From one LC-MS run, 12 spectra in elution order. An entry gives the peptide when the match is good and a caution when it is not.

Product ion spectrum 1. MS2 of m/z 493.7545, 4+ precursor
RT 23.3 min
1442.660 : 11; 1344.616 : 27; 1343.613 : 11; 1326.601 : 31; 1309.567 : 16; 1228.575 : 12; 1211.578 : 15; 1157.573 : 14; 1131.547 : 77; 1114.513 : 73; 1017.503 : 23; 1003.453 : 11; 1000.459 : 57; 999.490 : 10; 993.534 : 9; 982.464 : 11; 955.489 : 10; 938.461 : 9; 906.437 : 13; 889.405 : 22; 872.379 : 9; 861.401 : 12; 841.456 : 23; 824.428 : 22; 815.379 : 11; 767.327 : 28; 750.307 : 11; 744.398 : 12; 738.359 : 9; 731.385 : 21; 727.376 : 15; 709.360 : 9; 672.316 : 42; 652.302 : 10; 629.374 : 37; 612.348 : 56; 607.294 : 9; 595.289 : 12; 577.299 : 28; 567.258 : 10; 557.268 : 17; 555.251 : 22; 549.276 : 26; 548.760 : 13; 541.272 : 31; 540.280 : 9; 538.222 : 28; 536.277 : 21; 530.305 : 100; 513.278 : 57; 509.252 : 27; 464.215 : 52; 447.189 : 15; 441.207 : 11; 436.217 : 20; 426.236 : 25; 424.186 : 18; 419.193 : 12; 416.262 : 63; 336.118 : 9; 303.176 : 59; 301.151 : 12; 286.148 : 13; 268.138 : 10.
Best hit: KGDYLDT[Dehydrated]NKNPDVNLGAR
Estimated probability: 50%
Runners-up: KGDYLD[Dehydrated]TNKNPDVNLGAR - 35%
Assigned peaks (top candidate):
mz,ion
286.148,y3-17
301.151,b3
303.176,y3
336.118,internal-GDY
416.262,y4
436.217,a4
441.207,internal-DT[Dehydrated]NK
447.189,b4-17
464.215,b4
509.252,b9(2+)
513.278,y5-17
530.305,y5
577.299,b5
612.348,y6-17
629.374,y6
672.316,b12(2+)
727.376,y7-17
744.398,y7
824.428,y8-17
841.456,y8
872.379,b8-17
889.405,b8
938.461,y9-17
955.489,y9
999.490,b9-18
1000.459,b9-17
1017.503,b9
1114.513,b10-17
1131.547,b10
1211.578,b11-17
1326.601,b12-17
1343.613,b12

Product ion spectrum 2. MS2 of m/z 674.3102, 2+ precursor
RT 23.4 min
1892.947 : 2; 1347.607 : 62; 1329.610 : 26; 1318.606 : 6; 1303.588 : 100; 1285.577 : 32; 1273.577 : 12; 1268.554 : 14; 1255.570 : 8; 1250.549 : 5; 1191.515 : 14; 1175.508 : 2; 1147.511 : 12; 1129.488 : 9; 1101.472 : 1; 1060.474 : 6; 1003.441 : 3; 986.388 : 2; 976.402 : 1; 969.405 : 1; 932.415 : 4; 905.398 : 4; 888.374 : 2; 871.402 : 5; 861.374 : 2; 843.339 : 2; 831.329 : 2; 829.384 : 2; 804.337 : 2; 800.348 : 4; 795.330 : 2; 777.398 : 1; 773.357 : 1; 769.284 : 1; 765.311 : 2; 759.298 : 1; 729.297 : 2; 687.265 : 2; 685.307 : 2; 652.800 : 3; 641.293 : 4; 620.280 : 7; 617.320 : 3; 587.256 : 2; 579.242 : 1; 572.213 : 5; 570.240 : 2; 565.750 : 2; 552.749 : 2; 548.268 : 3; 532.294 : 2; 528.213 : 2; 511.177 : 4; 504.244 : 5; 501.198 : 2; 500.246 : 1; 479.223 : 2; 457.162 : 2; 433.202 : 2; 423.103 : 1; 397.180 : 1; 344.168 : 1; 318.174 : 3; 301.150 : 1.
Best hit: no confident match

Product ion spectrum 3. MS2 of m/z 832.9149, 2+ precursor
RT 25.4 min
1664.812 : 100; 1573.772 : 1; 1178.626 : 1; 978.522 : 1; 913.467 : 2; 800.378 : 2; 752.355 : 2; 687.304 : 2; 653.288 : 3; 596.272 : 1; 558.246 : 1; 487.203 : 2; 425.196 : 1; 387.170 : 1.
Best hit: K[Carbamidomethyl]DADAEIIVGGNYDK
Estimated probability: 30%
Runners-up: [Carbamidomethyl]-KDADAEIIVGGNYDK - 5%
Assigned peaks (top candidate):
mz,ion
425.196,y3
558.246,b5
596.272,y5
653.288,y6
687.304,b6
752.355,y7
800.378,b7
913.467,b8
978.522,y9
1178.626,y11
1664.812,precursor

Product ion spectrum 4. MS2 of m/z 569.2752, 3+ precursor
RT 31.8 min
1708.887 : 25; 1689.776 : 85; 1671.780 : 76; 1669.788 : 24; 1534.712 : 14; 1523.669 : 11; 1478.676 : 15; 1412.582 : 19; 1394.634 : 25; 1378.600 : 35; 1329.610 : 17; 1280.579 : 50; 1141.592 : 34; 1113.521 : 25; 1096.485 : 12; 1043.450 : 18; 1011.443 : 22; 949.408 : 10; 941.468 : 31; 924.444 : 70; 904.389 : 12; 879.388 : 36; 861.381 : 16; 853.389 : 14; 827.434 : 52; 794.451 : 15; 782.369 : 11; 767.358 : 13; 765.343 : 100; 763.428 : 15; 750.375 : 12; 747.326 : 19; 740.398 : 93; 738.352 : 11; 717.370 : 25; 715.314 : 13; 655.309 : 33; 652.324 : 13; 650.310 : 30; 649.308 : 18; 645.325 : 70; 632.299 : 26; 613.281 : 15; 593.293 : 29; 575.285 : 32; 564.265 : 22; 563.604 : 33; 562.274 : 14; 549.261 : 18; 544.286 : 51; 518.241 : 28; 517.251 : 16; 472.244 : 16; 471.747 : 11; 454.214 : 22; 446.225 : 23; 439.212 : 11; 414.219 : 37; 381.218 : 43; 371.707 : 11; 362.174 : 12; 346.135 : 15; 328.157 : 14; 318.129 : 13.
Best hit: KTESFGDNS[Dehydrated]LTYSFK
Estimated probability: 55%
Runners-up: KTESFGDNSLT[Dehydrated]YSFK - 5%
Assigned peaks (top candidate):
mz,ion
318.129,internal-TES
381.218,y3
414.219,y7(2+)
446.225,b4
563.604,precursor-17(3+)
575.285,b5-18
593.293,b5
632.299,b6-18
645.325,y5
650.310,b6
740.398,y6-18
747.326,b7-18
765.343,b7
827.434,y7
861.381,b8-18
879.388,b8
924.444,y8-17
941.468,y8
1096.485,y10-17
1113.521,y10
1329.610,y12-18
1394.634,b13-18

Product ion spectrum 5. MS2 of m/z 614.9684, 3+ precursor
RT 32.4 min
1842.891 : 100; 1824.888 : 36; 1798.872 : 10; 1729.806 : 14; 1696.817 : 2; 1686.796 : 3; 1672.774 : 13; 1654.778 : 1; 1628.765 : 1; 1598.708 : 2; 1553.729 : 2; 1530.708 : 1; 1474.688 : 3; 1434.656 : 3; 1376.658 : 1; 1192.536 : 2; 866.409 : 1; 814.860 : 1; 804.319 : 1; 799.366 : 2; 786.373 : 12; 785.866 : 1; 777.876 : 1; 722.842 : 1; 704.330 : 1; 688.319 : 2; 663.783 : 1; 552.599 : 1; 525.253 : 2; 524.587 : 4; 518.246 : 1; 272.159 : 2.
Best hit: IGTPVGSQTVVDANGYVK, carrying a calcium ion in place of two protons (+37.947 Da) at an undetermined site
Estimated probability: 90%
Runners-up: n/a
Assigned peaks:
mz,ion
272.159,b3
524.587,y15(3+)
688.319,y13(2+)
786.373,y15(2+)
804.319,y7
1192.536,b12
1434.656,b15
1474.688,y14
1553.729,y15-18
1654.778,y16-18
1672.774,y16
1696.817,b17
1729.806,y17
1842.891,precursor

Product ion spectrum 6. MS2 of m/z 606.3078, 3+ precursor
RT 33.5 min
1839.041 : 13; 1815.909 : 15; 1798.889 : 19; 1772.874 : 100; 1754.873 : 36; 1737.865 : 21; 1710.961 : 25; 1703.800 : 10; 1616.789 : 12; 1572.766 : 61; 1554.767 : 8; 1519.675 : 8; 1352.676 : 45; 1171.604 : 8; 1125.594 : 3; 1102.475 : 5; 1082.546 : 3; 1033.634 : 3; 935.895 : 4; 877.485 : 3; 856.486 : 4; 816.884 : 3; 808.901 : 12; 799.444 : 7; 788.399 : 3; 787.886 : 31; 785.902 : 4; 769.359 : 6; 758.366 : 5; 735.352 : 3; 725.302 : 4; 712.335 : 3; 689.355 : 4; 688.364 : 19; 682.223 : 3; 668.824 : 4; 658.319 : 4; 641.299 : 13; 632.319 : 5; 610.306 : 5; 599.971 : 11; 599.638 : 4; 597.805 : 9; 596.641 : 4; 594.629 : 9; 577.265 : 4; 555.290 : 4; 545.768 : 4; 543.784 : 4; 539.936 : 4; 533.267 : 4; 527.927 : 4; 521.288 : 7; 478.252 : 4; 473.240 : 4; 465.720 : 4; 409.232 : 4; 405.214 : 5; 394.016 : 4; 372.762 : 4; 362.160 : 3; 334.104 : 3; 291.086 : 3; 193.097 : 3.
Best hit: SLTYAAQELKGDELVR with an aluminium ion in place of three protons (+23.958 Da); the site is not settled
Estimated probability: 40%
Runners-up: n/a
Assigned peaks:
mz,ion
533.267,y9-17(2+)
632.319,y11-18(2+)
688.364,y6
808.901,y14(2+)
1082.546,y9
1352.676,y12
1616.789,y14

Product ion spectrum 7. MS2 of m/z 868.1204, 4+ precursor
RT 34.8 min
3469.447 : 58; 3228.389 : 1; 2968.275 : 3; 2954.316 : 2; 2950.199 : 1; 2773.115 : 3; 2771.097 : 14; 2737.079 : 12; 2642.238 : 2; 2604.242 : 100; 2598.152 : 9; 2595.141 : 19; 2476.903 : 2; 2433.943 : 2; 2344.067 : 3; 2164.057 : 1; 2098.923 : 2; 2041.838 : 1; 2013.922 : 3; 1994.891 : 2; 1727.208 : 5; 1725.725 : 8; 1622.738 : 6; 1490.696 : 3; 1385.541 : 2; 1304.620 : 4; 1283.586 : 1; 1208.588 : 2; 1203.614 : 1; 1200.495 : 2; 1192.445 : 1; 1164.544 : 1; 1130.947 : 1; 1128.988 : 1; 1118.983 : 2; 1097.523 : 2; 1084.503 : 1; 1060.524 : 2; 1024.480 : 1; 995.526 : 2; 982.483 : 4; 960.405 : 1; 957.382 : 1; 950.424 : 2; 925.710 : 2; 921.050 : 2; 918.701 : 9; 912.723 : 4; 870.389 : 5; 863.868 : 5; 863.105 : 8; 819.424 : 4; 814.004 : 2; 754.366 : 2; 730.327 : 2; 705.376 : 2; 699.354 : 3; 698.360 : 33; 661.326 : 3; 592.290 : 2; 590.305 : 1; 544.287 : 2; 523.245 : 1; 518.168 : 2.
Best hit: ENGGC[Carbamidomethyl]PFLDADKDGVLDKDDDC[Carbamidomethyl]PTVPGPASNR and a calcium ion in place of two protons (+37.947 Da), position not fixed by the fragments
Estimated probability: 40%
Runners-up: n/a
Assigned peaks:
mz,ion
518.168,b5
544.287,y5
698.360,y7
863.868,b16(2+)
995.526,y10
1725.725,y16-18
1994.891,y19-18
2595.141,y24

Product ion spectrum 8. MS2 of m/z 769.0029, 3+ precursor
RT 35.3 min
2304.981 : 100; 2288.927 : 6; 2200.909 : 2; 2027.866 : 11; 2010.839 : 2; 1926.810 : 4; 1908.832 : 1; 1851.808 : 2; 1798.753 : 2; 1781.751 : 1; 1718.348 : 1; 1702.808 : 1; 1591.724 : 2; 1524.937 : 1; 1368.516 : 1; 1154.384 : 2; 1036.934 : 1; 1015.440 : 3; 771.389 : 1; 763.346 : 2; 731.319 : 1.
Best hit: NYTQEYMADQLGVTQAGYSK with a potassium ion in place of a proton (+37.956 Da); the site is not settled
Estimated probability: 40%
Runners-up: n/a
Assigned peaks:
mz,ion
1154.384,b9
1781.751,y16-17
1798.753,y16
1908.832,y17-18
1926.810,y17
2010.839,y18-17
2027.866,y18
2304.981,precursor

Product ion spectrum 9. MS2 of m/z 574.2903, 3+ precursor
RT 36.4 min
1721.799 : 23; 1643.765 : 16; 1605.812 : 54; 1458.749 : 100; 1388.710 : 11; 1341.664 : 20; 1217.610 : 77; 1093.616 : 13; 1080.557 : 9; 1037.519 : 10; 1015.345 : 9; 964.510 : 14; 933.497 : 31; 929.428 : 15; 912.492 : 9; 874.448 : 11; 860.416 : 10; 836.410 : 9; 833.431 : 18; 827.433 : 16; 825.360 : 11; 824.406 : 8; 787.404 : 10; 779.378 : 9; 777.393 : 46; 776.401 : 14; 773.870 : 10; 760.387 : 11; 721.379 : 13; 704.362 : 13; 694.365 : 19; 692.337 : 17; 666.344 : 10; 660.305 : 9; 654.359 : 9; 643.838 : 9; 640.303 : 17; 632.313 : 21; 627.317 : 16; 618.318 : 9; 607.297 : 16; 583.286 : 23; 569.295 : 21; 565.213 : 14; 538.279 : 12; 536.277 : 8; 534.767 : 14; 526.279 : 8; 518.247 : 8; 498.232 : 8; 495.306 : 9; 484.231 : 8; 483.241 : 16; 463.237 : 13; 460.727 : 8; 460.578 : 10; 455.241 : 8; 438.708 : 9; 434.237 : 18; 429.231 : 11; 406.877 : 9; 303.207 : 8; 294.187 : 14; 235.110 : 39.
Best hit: DFAGIHFTGSTH[Carbamidomethyl]VFK
Estimated probability: 45%
Runners-up: n/a
Assigned peaks:
mz,ion
235.110,a2
294.187,y2
455.241,internal-GIHF
694.365,y12(2+)
721.379,y13-17(2+)
933.497,y8
1080.557,y9
1217.610,y10
1458.749,y13
1605.812,y14

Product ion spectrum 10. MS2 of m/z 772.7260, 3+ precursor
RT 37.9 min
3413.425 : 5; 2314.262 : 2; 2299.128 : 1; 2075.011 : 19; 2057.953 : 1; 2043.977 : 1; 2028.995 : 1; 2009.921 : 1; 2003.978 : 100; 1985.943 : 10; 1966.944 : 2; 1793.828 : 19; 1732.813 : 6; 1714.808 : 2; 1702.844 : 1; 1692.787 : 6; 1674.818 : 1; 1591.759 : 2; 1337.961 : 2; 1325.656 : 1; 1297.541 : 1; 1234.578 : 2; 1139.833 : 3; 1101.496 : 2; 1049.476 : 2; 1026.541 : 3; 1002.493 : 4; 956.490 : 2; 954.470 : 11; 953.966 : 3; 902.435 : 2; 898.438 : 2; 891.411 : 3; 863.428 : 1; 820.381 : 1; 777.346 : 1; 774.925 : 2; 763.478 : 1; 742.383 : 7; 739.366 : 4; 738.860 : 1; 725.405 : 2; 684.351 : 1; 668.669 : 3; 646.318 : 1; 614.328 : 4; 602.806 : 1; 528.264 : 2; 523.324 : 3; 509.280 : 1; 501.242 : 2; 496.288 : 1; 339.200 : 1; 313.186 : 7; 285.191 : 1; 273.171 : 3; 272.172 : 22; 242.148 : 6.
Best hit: AGIAPLTTDGVNASAGGVQINDPR and a sodium ion in place of a proton (+21.982 Da), position not fixed by the fragments
Estimated probability: 40%
Runners-up: n/a
Assigned peaks:
mz,ion
242.148,b3
272.172,y2
285.191,a4
313.186,b4
339.200,internal-GIAP
501.242,y4
523.324,b6
614.328,y5
742.383,y6
953.966,y19(2+)
1002.493,y20(2+)
1026.541,y10
1591.759,y16
1692.787,y17
1702.844,b19
1793.828,y18
1985.943,y20-18
2003.978,y20
2057.953,y21-17
2075.011,y21

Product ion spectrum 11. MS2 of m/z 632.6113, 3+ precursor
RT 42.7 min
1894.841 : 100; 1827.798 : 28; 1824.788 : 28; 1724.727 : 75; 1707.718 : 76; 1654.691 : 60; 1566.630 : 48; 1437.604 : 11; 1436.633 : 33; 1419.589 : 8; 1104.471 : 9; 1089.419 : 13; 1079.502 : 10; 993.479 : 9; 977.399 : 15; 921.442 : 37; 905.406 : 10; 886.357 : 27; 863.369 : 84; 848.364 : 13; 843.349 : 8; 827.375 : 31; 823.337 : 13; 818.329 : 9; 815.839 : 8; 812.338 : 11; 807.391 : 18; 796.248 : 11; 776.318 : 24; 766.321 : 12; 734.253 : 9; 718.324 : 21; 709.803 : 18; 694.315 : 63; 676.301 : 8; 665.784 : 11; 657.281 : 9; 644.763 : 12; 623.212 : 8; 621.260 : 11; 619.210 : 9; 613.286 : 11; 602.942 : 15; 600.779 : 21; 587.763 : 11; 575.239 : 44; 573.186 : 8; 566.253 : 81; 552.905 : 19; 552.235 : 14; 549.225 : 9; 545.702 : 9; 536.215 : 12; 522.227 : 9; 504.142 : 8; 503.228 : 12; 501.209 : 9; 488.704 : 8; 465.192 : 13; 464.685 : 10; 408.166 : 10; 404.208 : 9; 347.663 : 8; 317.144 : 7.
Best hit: AVASMFGESANLQDFER, carrying an aluminium ion in place of three protons (+23.958 Da) at an undetermined site
Estimated probability: 90%
Runners-up: n/a
Assigned peaks:
mz,ion
347.663,y5(2+)
404.208,y6(2+)
549.225,y4-17
566.253,y4
676.301,y5-18
694.315,y5
709.803,y12-18(2+)
807.391,y6
863.369,y15(2+)
921.442,y7
1079.502,y9
1089.419,b11
1419.589,y12-17
1654.691,y14
1707.718,y15-18
1824.788,y16

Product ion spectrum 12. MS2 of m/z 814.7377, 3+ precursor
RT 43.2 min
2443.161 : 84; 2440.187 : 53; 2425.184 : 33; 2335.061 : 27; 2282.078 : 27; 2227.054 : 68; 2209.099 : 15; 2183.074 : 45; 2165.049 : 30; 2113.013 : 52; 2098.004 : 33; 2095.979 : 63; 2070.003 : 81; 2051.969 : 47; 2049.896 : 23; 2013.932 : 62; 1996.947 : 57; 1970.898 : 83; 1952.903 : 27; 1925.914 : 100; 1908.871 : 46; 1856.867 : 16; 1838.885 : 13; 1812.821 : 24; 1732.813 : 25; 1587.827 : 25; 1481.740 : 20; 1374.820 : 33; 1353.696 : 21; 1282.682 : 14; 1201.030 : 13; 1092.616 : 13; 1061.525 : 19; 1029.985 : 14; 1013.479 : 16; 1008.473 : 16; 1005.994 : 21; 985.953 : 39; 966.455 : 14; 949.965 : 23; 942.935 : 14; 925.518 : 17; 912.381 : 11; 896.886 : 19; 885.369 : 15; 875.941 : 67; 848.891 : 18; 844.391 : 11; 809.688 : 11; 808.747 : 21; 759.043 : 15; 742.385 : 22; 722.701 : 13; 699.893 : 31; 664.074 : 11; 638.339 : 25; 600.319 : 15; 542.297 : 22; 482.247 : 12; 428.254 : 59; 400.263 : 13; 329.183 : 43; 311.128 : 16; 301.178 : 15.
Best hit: NTLVNGGGVILEGVYADGTPNTTR with an aluminium ion in place of three protons (+23.958 Da) (unlocalised)
Estimated probability: 40%
Runners-up: n/a
Assigned peaks:
mz,ion
329.183,b3
428.254,b4
542.297,b5
638.339,b7-18
808.747,precursor-18(3+)
885.369,y8
925.518,b10
1996.947,y20-18
2209.099,y22-18

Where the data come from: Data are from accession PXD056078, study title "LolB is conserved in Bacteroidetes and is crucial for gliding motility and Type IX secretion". The biological material was derived from Flavobacterium johnsoniae. Digest: trypsin. Instrument | timsTOF Pro.